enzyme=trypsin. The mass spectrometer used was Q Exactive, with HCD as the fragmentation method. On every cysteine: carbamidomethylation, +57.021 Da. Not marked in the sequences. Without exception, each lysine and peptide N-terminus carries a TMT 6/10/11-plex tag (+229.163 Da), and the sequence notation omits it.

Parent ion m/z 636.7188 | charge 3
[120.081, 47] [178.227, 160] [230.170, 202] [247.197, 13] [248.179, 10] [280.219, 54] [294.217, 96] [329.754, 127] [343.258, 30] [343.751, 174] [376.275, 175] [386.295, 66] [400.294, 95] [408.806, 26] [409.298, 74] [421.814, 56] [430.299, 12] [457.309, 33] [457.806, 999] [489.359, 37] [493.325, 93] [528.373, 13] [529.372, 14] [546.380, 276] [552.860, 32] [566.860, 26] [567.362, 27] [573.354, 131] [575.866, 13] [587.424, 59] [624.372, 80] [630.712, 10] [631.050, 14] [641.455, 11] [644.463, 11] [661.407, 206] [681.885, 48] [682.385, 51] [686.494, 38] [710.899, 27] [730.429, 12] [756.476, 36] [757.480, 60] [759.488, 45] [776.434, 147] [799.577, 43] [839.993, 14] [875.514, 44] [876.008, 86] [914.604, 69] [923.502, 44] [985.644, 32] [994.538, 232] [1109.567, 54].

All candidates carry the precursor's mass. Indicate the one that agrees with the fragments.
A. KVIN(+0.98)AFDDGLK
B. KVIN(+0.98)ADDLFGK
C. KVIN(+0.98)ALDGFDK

The peptide is KVIN(+0.98)AFDDGLK (A). b and y ions with a match: 21 for A, 14 for B and 14 for C.

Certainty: firm
Annotated peaks: Imm-F (120.08), whole tag (230.17), b1++ (294.22), b2++ (343.75), y1+ (376.28), b3++ (400.29), b4++ (457.81), y2+ (489.36), b5++ (493.33), y3-H2O+ (528.37), y3+ (546.38), b6++ (566.86), b6++ isotope (567.36), b1+ (587.42), b7++ (624.37), parent-H2O+++ (630.71), parent-H2O+++ isotope (631.05), y4+ (661.41), b8++ (681.89), b8++ isotope (682.39), b2+ (686.49), y5+ (776.43), b3+ (799.58), b4+ (914.60), y6+ (923.50), b5+ (985.64), y7+ (994.54), y8+ (1109.57)